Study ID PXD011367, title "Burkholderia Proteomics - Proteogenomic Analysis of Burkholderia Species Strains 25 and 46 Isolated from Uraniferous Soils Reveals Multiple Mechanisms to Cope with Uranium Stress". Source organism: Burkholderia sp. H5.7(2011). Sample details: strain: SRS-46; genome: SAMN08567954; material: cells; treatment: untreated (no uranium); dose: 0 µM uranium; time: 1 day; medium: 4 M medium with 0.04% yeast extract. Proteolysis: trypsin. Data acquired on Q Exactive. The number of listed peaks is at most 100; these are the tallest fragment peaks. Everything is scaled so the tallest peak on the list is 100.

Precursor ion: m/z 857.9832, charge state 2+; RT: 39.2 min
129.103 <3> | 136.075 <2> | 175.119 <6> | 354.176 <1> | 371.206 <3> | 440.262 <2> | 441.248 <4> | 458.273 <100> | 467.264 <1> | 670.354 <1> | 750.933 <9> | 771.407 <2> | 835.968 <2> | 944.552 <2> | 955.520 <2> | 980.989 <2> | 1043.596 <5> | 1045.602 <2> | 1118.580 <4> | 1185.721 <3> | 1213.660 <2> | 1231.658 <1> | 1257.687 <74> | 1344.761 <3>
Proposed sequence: VDRLIYAITPDPSVR
Confidence: confident
Modified residues: none | Chemical formula: C77H127N21O23 | Precursor error: +6.1 ppm | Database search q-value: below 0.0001 | Order not shown by the fragments: V1-D2, A7-I8, P10-D11, P12-V14
Annotation:
458.273 → y4
1257.687 → b11
750.933 → y13++
175.119 → y1
441.248 → y4-NH3
1118.580 → y10
1344.761 → y12
371.206 → b3
1045.602 → b9
1213.660 → y11-H2O
771.407 → y7
136.075 → Y immonium
944.552 → b8
440.262 → y4-H2O
955.520 → y9
467.264 → b4-NH3
670.354 → y6
354.176 → b3-NH3
1231.658 → y11